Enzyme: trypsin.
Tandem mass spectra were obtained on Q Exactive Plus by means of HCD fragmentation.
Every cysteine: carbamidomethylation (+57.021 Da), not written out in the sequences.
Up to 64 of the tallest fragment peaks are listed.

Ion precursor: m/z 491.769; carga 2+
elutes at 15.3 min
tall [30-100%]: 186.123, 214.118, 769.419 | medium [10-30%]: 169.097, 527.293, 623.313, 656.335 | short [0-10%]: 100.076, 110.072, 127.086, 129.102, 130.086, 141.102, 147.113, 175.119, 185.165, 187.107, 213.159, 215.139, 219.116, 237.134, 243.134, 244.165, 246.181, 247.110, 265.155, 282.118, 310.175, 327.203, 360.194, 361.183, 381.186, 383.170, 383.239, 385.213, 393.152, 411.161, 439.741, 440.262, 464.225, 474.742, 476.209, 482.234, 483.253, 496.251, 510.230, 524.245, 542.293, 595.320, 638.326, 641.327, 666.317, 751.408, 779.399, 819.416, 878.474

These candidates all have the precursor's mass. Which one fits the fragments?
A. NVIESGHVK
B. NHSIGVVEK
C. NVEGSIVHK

Selected: A, NVIESGHVK.

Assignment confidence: confident
Labelled peaks: 110.072 H immonium, 129.102 y1-H2O, 130.086 y1-NH3, 147.113 y1, 185.165 VI-CO internal, 186.123 a2, 213.159 VI internal, 214.118 b2, 215.139 IE-CO internal, 237.134 HV internal, 243.134 IE internal, 246.181 y2, 282.118 SGH internal, 310.175 b3-NH3, 327.203 b3, 381.186 SGHV internal, 383.239 y3, 385.213 y7(2+), 411.161 ESGH internal, 440.262 y4, 483.253 precursor-NH3(2+), 527.293 y5, 638.326 y6-H2O, 656.335 y6, 751.408 y7-H2O, 769.419 y7